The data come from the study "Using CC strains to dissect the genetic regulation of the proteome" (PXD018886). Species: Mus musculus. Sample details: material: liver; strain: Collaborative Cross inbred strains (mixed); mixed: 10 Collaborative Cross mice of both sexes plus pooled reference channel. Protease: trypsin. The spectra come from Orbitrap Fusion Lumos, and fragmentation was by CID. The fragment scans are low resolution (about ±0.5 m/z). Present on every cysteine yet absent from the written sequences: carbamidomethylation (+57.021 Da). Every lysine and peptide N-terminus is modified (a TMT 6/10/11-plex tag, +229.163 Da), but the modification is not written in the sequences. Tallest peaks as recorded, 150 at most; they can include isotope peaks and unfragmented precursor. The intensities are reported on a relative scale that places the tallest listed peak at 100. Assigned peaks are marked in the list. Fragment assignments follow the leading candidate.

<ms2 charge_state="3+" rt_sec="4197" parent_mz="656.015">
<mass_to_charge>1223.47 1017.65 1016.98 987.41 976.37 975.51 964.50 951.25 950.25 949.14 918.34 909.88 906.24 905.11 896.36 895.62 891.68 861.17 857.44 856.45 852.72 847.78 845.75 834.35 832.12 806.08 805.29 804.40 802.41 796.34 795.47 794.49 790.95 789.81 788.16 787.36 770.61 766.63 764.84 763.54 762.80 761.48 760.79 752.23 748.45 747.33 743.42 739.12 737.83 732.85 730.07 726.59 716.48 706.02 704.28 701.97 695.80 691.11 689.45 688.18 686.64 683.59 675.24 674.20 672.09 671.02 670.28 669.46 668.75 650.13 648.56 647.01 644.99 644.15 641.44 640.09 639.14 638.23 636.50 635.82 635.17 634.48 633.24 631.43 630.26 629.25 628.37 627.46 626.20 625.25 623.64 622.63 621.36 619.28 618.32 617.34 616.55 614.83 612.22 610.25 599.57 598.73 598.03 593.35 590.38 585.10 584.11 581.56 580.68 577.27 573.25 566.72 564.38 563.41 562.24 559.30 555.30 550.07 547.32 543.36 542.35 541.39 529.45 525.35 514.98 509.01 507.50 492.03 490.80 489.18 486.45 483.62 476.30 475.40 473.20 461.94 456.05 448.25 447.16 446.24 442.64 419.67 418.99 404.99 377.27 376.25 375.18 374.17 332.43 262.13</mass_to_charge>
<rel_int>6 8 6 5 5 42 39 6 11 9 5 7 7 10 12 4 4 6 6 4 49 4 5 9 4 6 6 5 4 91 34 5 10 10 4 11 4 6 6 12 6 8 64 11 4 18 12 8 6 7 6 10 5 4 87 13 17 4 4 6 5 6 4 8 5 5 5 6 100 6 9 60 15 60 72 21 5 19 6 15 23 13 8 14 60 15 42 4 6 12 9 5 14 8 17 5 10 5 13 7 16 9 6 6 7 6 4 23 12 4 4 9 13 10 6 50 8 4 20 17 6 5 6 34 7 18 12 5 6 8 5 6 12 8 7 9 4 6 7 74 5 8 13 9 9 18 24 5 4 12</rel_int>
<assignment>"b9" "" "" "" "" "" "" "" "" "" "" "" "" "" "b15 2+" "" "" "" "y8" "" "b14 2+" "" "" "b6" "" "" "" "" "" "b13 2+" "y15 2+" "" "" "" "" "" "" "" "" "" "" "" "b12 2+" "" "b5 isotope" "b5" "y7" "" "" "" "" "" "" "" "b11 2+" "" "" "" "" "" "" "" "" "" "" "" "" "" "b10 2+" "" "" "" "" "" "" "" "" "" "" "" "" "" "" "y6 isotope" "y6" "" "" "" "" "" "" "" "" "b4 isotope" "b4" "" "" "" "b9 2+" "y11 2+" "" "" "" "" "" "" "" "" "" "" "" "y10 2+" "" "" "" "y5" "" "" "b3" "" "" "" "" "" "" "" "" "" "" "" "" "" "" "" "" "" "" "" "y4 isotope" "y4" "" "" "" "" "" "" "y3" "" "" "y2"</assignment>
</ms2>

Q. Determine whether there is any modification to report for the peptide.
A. No modifications to list.

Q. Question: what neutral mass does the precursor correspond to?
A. A neutral mass of 1965.023 Da follows from (m/z − 1.00728) × 3.

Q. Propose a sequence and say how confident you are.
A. FAVAESDCNLAIALSR, probability 99%

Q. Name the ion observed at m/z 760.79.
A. m/z 760.79, ion b12 2+, the first 12 residues (FAVAESDCNLAI), charge 2+.

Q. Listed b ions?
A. b3, b4, b5, b6, b9, b10, b11, b12, b13, b14 and b15.